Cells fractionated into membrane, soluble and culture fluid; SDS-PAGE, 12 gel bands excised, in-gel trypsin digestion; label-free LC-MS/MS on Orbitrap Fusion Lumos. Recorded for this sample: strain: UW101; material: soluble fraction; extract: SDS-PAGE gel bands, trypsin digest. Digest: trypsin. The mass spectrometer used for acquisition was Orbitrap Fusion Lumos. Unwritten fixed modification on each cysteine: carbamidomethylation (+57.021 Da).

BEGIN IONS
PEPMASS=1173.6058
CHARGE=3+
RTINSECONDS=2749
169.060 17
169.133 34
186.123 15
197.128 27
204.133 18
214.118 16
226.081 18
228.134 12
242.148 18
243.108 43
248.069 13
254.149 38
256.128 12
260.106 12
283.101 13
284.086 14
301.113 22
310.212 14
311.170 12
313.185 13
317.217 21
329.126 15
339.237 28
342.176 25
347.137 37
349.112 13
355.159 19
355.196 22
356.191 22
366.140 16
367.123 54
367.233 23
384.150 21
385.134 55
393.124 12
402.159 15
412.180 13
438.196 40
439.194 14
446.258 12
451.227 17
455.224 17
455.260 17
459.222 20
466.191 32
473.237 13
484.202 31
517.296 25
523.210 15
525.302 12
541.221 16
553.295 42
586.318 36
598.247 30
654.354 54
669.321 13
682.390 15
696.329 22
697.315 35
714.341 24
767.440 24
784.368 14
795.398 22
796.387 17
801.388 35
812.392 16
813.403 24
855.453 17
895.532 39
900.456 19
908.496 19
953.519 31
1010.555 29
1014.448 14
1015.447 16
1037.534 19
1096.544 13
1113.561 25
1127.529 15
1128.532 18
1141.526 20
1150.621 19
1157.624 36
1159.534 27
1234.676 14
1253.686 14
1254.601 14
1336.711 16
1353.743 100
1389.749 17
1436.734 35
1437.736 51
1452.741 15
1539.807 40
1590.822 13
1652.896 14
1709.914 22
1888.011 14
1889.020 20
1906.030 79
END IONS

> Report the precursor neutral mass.
Multiplying (m/z − 1.00728) by 3 gives a neutral mass of 3517.796 Da.

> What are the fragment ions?
169.060 (b2-17), 169.133 (internal VP-28), 186.123 (y2-18), 197.128 (internal VP), 204.133 (y2), 214.118 (internal NV), 228.134 (internal GLG), 242.148 (internal IQ), 243.108 (internal QN), 248.069 (internal SC), 254.149 (internal PVG), 260.106 (internal CV), 283.101 (b3-18), 284.086 (b3-17), 301.113 (b3), 311.170 (internal NVP), 313.185 (internal VGGV), 317.217 (y3), 329.126 (internal VSC-18), 342.176 (internal QNV), 347.137 (internal VSC), 356.191 (internal IQN), 367.233 (internal PVGL), 384.150 (b4-18), 385.134 (b4-17), 402.159 (b4), 446.258 (y4), 451.227 (internal LHAE), 455.260 (internal VIQN), 459.222 (internal PVFD), 473.237 (internal EPVF), 484.202 (b5-17), 517.296 (y5), 541.221 (b6-17), 553.295 (internal PVGLGE), 598.247 (b7-17), 654.354 (y6), 696.329 (b8-18), 697.315 (b8-17), 714.341 (b8), 767.440 (y7), 795.398 (b9-18), 796.387 (b9-17), 813.403 (b9), 855.453 (y16(2+)), 895.532 (y8), 953.519 (y18(2+)), 1010.555 (y9), 1141.526 (b12-18), 1157.624 (y10), 1159.534 (b12), 1254.601 (b13-18), 1336.711 (y12-17), 1353.743 (y12), 1539.807 (y14), 1652.896 (y15), 1709.914 (y16), 1888.011 (y18-18), 1889.020 (y18-17), 1906.030 (y18)

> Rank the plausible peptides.
QGDTVGGVVSCVIQNVPVGLGEPVFDKLHAELGK 99%

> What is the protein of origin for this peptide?
Chorismate synthase (aroC, A5FB38), residues 200 to 233.

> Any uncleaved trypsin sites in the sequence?
1, after K27.

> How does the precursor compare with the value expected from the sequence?
Theoretical m/z 1173.6152; mass error -8.0 ppm.